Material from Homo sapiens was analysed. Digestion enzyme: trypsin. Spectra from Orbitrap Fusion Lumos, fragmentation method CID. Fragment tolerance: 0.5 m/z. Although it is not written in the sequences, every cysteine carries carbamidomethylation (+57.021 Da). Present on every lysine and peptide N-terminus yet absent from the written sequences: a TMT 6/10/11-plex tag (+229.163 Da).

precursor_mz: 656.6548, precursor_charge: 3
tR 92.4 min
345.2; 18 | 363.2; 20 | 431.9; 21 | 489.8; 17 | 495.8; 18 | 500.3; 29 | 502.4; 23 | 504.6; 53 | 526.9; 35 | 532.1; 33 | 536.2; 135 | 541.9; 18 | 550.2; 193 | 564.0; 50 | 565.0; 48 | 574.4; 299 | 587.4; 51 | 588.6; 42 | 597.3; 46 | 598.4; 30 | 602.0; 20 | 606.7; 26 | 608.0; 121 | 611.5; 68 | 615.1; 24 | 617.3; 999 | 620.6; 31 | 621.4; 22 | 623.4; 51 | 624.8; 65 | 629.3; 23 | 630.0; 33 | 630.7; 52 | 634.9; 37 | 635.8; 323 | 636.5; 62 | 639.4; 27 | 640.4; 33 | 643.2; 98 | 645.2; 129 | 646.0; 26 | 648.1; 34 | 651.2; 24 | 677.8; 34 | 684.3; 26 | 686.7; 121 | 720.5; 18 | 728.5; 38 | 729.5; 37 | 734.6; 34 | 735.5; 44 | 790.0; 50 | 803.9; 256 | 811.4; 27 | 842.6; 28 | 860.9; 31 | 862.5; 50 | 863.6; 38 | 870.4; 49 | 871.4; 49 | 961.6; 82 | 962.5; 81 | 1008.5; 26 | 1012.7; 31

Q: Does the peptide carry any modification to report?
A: No, none.

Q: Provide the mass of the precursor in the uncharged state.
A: Evaluating 3 × (m/z − 1.00728) gives 1966.943 Da.

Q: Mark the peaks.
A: 363.2 [y3]; 500.3 [y4]; 536.2 [b11+++ or y13-H2O+++]; 550.2 [b7++]; 574.4 [b12+++]; 587.4 [b3]; 597.3 [y5]; 617.3 [b13+++]; 643.2 [b8++]; 684.3 [y6]; 686.7 [b9++]; 862.5 [b5]; 870.4 [y7]; 961.6 [b6]

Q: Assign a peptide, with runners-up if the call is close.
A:
* DEIFQVHWSPHNET: 0.99

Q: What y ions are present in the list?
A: y3, y4, y5, y6 and y7.

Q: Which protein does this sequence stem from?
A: Histone-binding protein RBBP7 (RBBP7, Q16576), residues 317 to 330.